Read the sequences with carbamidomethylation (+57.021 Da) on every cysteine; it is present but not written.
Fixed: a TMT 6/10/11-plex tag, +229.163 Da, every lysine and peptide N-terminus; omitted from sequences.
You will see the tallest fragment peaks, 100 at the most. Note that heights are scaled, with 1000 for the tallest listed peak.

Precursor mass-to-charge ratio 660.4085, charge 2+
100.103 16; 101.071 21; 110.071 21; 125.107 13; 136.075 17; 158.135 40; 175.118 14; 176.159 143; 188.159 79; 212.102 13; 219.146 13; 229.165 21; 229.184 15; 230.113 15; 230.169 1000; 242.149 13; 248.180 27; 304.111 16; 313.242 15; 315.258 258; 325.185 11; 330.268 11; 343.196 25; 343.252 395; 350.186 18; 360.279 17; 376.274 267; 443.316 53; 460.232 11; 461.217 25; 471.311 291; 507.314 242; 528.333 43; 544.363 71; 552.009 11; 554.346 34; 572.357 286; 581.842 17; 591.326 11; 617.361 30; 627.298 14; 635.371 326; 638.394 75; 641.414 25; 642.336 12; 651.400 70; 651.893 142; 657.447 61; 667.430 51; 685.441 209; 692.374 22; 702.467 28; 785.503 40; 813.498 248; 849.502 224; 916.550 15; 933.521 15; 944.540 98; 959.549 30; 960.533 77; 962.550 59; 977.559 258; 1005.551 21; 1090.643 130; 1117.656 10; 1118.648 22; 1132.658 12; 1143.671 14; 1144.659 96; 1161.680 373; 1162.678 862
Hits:
  LQTIQMK | 0.99
Monoisotopic mass: 1318.8048 Da
Matched intensity: 67%
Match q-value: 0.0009
Precursor neutral mass: 1318.802 Da
Labelled peaks:
cleaved tag 230.17
b1 343.25
y3 635.37
b2 471.31
b3 572.36
y1 376.27
a1 315.26
y6 977.56
b5 813.50
y2 507.31
y5 849.50
b4 685.44
prec-NH3++ 651.89
b6 944.54
y6-NH3 960.53
a3 544.36
prec-H2O++ 651.40
a4 657.45
a2 443.32
b4-H2O 667.43
a5 785.50
b3-H2O 554.35
y3-H2O 617.36
y6-H2O 959.55
QTI internal 343.20
imm. Q 101.07
QT internal 230.11
IQ internal 242.15
QT-H2O internal 212.10
QTI-H2O internal 325.19

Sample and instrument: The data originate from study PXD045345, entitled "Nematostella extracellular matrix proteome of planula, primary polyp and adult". This one is from Nematostella vectensis. Sample conditions: material: decellularized mesoglea (extracellular matrix). The peptides result from digestion with trypsin. Which instrument? Q Exactive.